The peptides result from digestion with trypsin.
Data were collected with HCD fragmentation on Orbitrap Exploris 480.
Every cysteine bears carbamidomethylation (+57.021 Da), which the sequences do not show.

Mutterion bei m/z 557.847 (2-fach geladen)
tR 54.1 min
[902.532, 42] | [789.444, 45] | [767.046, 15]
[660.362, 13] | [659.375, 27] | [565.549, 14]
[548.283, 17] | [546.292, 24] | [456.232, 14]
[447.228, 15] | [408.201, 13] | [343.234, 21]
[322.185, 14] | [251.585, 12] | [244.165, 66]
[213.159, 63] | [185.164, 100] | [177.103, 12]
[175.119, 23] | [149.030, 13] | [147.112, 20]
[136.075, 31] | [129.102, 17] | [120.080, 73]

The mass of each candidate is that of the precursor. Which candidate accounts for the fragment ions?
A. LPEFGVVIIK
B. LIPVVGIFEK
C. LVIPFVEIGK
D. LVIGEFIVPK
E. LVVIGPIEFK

Choice D, LVIGEFIVPK. Matched b and y ions by option: 1 for A, 1 for B, 4 for C, 7 for D and 3 for E.

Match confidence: 99%
Ion assignments: 147.11 = y1 +K; 244.17 = y2 +P; 343.23 = y3 +V; 789.44 = y7; 902.53 = y8 +I; 213.16 = b2 +LV; 659.38 = b6; 129.10 = y1-H2O; 185.16 = a2; 120.08 = immonium F